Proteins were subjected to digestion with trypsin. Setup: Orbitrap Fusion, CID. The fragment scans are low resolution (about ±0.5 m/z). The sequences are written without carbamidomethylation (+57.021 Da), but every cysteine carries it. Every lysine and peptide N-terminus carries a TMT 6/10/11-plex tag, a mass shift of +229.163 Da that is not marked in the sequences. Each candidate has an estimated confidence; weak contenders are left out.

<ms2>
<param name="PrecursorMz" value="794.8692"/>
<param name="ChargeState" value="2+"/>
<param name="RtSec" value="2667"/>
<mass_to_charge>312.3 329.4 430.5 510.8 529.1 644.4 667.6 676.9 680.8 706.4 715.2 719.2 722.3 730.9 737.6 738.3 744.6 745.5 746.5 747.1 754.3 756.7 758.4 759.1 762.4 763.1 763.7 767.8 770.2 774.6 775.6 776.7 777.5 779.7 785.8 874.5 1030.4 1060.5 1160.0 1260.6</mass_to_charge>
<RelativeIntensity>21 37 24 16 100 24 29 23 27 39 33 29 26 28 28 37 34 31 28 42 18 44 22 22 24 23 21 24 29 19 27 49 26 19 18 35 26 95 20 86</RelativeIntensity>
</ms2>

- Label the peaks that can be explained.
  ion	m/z
y3+	329.4
y5+	529.1
y6+	644.4
y7+	715.2
y10+	1030.4
b2+	430.5
b6+	874.5
b8+	1060.5
b10+	1260.6
y3-NH3+	312.3
precursor-H2O++	785.8

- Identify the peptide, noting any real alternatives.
  AEEGEEADAEGPR, probability 0.99

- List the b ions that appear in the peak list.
  b2, b6, b8 and b10.

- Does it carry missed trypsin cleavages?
  Missed cleavages: none.

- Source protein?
  MFS-type transporter (PAPYR_2293, A0ABQ8UQ13), residues 1952 to 1964.

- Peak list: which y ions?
  y3, y5, y6, y7 and y10.